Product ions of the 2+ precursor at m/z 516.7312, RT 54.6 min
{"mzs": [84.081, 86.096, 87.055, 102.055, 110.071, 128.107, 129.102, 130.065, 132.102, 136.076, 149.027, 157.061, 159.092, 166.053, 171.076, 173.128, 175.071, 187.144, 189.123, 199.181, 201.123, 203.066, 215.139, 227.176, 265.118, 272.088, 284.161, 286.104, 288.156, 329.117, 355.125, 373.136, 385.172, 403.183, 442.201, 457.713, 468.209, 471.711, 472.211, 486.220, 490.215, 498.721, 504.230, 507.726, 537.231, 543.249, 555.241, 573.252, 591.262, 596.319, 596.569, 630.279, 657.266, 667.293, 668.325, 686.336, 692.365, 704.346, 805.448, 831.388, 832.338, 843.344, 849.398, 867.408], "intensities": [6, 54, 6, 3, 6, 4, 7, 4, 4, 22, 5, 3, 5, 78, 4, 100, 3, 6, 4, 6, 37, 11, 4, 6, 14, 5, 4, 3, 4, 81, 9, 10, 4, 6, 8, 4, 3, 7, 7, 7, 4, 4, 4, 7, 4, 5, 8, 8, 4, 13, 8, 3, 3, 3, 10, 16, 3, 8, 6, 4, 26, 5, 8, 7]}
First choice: SLSDSTIYM[Oxidation]
Confidence in the match: 99%
Next best: none
Modified residues: oxidation on M9 | Molecular formula: C43H69N9O18S | Precursor error: -0.3 ppm | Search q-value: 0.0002 | Species: Homo sapiens
What each peak is: 86.096 is immonium L/I, 102.055 is y1-CH4SO, 136.076 is immonium Y, 166.053 is y1, 173.128 is a2, 175.071 is int(SD-CO), 187.144 is int(TI-CO), 201.123 is b2, 203.066 is int(SD), 215.139 is int(TI), 265.118 is y2-CH4SO, 288.156 is b3, 329.117 is y2, 385.172 is b4-H2O, 403.183 is b4, 442.201 is y3, 490.215 is b5, 507.726 is prec-H2O++, 543.249 is y4, 573.252 is b6-H2O, 591.262 is b6, 630.279 is y5, 686.336 is b7-H2O, 704.346 is b7, 832.338 is y7, 849.398 is b8-H2O, 867.408 is b8

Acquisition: Species sampled: Homo sapiens. Keep in mind that nobody digested this sample with a protease before measuring it. Instrument used: Orbitrap Fusion. Fragmentation used: HCD.